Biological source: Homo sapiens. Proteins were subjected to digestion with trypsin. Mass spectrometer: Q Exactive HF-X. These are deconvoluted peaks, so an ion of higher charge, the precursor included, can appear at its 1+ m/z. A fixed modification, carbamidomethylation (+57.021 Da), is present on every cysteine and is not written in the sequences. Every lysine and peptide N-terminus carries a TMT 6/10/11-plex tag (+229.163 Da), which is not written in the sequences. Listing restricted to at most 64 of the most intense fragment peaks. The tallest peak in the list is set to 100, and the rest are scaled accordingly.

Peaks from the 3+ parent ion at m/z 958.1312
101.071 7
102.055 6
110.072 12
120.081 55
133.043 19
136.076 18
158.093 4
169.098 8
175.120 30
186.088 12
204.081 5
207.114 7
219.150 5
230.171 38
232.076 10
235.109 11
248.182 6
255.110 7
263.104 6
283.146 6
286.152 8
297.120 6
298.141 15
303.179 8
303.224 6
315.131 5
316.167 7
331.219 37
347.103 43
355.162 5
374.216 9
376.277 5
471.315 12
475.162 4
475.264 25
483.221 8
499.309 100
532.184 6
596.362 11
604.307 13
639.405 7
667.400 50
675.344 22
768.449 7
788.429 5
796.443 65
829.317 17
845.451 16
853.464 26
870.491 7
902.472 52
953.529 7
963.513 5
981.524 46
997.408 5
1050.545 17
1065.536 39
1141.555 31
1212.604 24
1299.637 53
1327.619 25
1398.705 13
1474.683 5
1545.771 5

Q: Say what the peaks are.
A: y1 at 175.120, y2 at 303.179, y3 at 374.216, y4 at 475.264, y5 at 604.307, y6 at 675.344, y7 at 788.429, y8 at 845.451, y9 at 902.472, y10 at 1065.536, y12 at 1299.637, y13 at 1398.705, y14 at 1545.771, b1 at 331.219, b3 at 499.309, b4 at 596.362, b5 at 667.400, b6 at 796.443, b7 at 853.464, b8 at 981.524, b9 at 1141.555, b11 at 1327.619, b12 at 1474.683, y1-17 at 158.093, y2-17 at 286.152, b8-18 at 963.513, a1 at 303.224, a3 at 471.315, a5 at 639.405, a6 at 768.449, a8 at 953.529, internal PA at 169.098, internal GQ at 186.088, internal CA-28 at 204.081, internal SF-28 at 207.114, internal CA at 232.076, internal SF at 235.109, internal DF at 263.104, internal EGQ-18 at 297.120, internal PAE at 298.141, internal EGQ at 315.131, internal CAD at 347.103, internal PAEG at 355.162, internal EGQC at 475.162, internal PAEGQ at 483.221, imm(Q) at 101.071, imm(E) at 102.055, imm(F) at 120.081, imm(C(cam)) at 133.043, imm(Y) at 136.076, intact tag at 230.171

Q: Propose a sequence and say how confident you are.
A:
* TPAPAEGQCADFVSFYGGLAETAQR - 99%

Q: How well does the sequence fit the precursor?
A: Theoretical m/z 958.1306; mass error +0.6 ppm.